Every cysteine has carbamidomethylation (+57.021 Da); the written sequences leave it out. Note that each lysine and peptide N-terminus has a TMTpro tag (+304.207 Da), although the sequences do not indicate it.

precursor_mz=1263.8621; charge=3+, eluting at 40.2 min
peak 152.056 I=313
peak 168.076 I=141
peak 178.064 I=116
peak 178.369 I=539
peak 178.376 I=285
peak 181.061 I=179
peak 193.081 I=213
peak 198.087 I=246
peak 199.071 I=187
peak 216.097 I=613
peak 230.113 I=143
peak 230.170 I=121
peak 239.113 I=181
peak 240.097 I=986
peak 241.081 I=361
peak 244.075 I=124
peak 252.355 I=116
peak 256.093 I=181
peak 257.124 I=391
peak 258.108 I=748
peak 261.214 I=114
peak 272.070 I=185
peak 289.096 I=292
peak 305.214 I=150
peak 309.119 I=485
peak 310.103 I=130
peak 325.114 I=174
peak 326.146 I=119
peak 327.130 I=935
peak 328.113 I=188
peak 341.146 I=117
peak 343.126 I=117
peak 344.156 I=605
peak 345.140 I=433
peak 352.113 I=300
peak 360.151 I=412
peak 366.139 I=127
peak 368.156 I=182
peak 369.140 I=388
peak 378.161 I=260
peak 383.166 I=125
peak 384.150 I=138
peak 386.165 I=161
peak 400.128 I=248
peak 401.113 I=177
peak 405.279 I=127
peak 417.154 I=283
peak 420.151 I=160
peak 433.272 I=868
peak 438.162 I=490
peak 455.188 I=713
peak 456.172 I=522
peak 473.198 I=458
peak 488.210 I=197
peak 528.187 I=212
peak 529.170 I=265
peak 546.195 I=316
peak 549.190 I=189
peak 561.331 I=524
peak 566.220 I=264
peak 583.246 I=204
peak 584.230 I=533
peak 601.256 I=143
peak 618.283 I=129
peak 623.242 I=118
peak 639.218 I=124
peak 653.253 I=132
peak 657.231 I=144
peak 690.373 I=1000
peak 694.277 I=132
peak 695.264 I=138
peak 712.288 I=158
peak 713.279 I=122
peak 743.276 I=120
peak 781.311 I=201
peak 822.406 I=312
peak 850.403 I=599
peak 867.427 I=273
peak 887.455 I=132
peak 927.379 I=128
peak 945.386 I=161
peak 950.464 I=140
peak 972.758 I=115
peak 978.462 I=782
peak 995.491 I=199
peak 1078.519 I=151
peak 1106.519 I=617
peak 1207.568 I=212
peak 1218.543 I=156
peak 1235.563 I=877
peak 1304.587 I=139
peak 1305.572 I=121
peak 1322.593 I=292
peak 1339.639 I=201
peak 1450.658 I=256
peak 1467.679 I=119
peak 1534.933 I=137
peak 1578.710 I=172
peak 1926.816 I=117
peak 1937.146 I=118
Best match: QQECQQESQQECQQESQQESQQESQQGSS (90%)
Molecular formula: C138[13C]7H230N46[15N]2O67S2
Calculated monoisotopic mass: 3788.5683 Da
Precursor error: -1.0 ppm
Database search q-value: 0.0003
Species: Mus musculus
Observed mass: 3788.564 Da
Peak assignments: b(3) = 690.373; int(QES-H2O) = 327.130; b(7) = 1235.563; b(1) = 433.272; b(5) = 978.462; b(6) = 1106.519; int(SQQ) = 344.156; b(4) = 850.403; b(2) = 561.331; int(QQES) = 473.198; int(QES) = 345.140; y(4)-H2O = 360.151; int(QECQ) = 546.195; a(4) = 822.406; b(8) = 1322.593; int(CQQ) = 417.154; y(4) = 378.161; b(9) = 1450.658; y(2) = 193.081; a(7) = 1207.568; y(5)-H2O = 488.210; int(QQE-H2O) = 368.156; b(10) = 1578.710; int(QQE) = 386.165; b(7)-NH3 = 1218.543; a(6) = 1078.519; tag ion = 305.214; a(5) = 950.464; b(8)-H2O = 1304.587; a(1) = 405.279; b(8)-NH3 = 1305.572; int(SQQ-H2O) = 326.146

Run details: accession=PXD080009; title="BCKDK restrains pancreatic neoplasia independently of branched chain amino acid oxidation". The sample material stems from Mus musculus. The digestion used trypsin. Spectra were acquired by HCD fragmentation; the instrument was Orbitrap Fusion Lumos.